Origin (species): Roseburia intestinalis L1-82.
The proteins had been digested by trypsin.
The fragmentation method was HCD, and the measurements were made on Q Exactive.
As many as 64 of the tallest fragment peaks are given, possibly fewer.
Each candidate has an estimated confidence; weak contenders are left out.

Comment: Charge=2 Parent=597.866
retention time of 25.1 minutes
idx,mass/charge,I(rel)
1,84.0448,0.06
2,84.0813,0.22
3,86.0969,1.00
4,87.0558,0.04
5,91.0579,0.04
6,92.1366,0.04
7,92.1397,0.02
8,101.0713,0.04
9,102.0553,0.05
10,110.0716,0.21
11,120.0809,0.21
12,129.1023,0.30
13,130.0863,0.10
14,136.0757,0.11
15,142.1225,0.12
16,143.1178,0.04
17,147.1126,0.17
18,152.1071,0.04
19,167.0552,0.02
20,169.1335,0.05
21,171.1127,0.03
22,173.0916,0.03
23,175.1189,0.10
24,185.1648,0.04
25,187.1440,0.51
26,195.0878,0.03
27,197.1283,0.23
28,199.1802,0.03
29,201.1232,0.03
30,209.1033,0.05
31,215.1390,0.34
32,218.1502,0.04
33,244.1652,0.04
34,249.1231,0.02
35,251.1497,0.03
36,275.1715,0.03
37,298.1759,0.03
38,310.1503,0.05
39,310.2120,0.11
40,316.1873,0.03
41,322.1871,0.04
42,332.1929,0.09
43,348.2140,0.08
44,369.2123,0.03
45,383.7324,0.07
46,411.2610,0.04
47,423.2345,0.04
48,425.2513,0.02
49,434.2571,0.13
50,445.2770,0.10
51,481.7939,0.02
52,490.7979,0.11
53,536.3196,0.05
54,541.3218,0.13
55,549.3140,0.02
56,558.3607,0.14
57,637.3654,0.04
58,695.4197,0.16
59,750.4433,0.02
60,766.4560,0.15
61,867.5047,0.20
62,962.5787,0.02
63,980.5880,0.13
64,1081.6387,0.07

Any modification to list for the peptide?
No, nothing to report.

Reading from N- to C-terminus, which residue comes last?
K = lysine.

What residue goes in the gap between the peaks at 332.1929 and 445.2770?
Difference 113.0841, in line with leucine or isoleucine (L/I) (residue mass 113.0841).

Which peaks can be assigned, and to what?
84.0813 [immonium K-NH3] | 86.0969 [immonium L/I] | 110.0716 [immonium H] | 129.1023 [y1-H2O] | 130.0863 [y1-NH3] | 143.1178 [internal LG-CO] | 147.1126 [y1] | 171.1127 [internal LG] | 173.0916 [internal TA] | 187.1440 [a2] | 197.1283 [b2-H2O] | 201.1232 [y2-NH3] | 209.1033 [internal AH] | 215.1390 [b2] | 218.1502 [y2] | 251.1497 [internal HL] | 275.1715 [y3] | 298.1759 [internal TLT-H2O] | 310.1503 [internal TAH] | 310.2120 [b3-H2O] | 316.1873 [internal TLT] | 322.1871 [internal AHL] | 332.1929 [y4] | 348.2140 [y7++] | 383.7324 [y8++] | 411.2610 [b4-H2O] | 423.2345 [internal LTAH] | 425.2513 [y9-H2O++] | 434.2571 [y9++] | 445.2770 [y5] | 481.7939 [y10-H2O++] | 490.7979 [y10++] | 541.3218 [y11++] | 558.3607 [y6] | 637.3654 [b6] | 695.4197 [y7] | 766.4560 [y8] | 867.5047 [y9] | 962.5787 [y10-H2O] | 980.5880 [y10] | 1081.6387 [y11]

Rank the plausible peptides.
ITLTAHLLGGAK - 99%

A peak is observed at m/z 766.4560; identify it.
m/z 766.4560 is y8: the last 8 residues (AHLLGGAK), charge 1+.

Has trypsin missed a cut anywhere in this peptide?
No missed sites.

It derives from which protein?
Class II Aldolase and Adducin domain protein (fucA, C7GD22), residues 186 to 197.

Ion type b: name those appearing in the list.
b2 and b6.